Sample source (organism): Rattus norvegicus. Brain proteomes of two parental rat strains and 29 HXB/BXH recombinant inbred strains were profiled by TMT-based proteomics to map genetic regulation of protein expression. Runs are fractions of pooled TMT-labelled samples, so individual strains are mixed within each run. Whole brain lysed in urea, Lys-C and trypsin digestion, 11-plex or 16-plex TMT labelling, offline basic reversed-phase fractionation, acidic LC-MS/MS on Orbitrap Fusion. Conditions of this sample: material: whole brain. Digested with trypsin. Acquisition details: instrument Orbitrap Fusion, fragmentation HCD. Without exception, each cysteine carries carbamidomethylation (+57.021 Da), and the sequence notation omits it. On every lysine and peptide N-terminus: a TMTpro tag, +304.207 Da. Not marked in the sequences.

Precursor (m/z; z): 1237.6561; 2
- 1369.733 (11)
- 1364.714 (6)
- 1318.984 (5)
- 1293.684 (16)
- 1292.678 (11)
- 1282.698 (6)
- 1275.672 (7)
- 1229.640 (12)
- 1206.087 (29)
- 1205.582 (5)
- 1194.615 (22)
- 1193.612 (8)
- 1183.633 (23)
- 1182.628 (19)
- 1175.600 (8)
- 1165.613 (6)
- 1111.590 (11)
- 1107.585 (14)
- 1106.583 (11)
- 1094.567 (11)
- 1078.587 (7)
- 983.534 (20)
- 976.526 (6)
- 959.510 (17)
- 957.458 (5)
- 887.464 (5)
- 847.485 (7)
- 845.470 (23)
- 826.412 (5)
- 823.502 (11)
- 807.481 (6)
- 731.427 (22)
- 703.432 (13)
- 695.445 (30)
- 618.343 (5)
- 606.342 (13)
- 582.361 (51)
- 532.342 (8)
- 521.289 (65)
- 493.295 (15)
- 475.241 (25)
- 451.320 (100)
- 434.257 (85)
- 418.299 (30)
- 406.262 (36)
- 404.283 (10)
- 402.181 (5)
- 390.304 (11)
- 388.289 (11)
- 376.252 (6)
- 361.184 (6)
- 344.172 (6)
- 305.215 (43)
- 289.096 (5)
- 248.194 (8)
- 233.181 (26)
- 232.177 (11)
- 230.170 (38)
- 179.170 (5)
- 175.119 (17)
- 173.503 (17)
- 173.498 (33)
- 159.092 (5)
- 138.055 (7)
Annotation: 289.10 internal QC, 305.22 intact tag, 402.18 internal CQL, 406.26 a1, 434.26 b1, 451.32 y1, 493.30 a2, 521.29 b2, 582.36 y2, 618.34 b3, 695.45 y3, 703.43 a4, 731.43 b4, 823.50 y4, 845.47 b5, 959.51 b6, 983.53 y5, 1078.59 a7, 1094.57 y6-NH3, 1106.58 b7, 1107.59 b7 iso1, 1111.59 y6, 1165.61 y7-NH3, 1175.60 b8-H2O, 1182.63 y7, 1183.63 y7 iso1, 1193.61 b8, 1292.68 b9, 1293.68 b9 iso1
Sequences that fit:
* ESPLNNFSVAQCQLMK (very strong, 99%)
Chemical formula: C95[13C]14H178N24[15N]4O32S2
Monoisotopic mass: 2473.2954 Da
Bond coverage: 15 of 15
Source protein: RAC-alpha serine/threonine-protein kinase (Akt1, P47196)
Location: 49-64
Taxon: Rattus norvegicus
Observed mass: 2473.298 Da